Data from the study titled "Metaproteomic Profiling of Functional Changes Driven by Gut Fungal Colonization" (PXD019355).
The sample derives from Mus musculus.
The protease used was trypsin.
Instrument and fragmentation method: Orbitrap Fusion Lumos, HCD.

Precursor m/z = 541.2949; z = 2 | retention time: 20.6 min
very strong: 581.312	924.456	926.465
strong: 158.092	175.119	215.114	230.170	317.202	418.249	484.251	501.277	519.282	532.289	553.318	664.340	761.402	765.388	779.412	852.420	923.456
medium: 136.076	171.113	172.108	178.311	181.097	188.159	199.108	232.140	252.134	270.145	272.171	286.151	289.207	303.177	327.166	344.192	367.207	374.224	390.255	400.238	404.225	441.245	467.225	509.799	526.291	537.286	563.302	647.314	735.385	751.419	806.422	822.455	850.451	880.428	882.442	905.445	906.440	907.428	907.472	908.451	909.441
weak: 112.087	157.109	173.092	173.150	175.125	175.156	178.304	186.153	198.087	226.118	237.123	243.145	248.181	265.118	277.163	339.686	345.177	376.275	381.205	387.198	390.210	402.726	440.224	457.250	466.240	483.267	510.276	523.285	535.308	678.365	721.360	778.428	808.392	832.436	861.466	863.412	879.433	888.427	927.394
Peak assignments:
| m/z | ion |
|---|---|
| 112.087 | R-NH3 immonium |
| 136.076 | Y immonium |
| 157.109 | y1-H2O |
| 158.092 | y1-NH3 |
| 171.113 | int PT-CO |
| 173.092 | int TA |
| 175.119 | y1 |
| 181.097 | int PT-H2O |
| 199.108 | int PT |
| 215.114 | y2-NH3 |
| 230.170 | tag ion |
| 232.140 | y2 |
| 237.123 | int TY-CO |
| 252.134 | int PTA-H2O |
| 265.118 | int TY |
| 270.145 | int PTA |
| 286.151 | y3-NH3 |
| 289.207 | a1 |
| 303.177 | y3 |
| 317.202 | b1 |
| 327.166 | int PTAG |
| 387.198 | y4-NH3 |
| 390.255 | a2 |
| 400.238 | b2-H2O |
| 404.225 | y4 |
| 418.249 | b2 |
| 483.267 | y5-H2O |
| 484.251 | y5-NH3 |
| 501.277 | y5 |
| 532.289 | precursor-H2O++ |
| 553.318 | a3 |
| 563.302 | b3-H2O |
| 581.312 | b3 |
| 647.314 | y6-NH3 |
| 664.340 | y6 |
| 678.365 | b4 |
| 751.419 | a5 |
| 761.402 | b5-H2O |
| 765.388 | y7 |
| 779.412 | b5 |
| 822.455 | a6 |
| 832.436 | b6-H2O |
| 850.451 | b6 |
| 907.472 | b7 |
Leading candidate: [+229.1629]-STYPTAGR
P(correct): 0.99
Not ruled out: nothing close
Elemental formula: C44[13C]4H77N12[15N]O15
Theoretical neutral mass: 1080.5767 Da
Intensity explained: 59%
Bond coverage: 7 of 7
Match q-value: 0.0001
From protein: Sucrase-isomaltase, intestinal (Sis, F8VQM5)
Order not shown by the fragments: none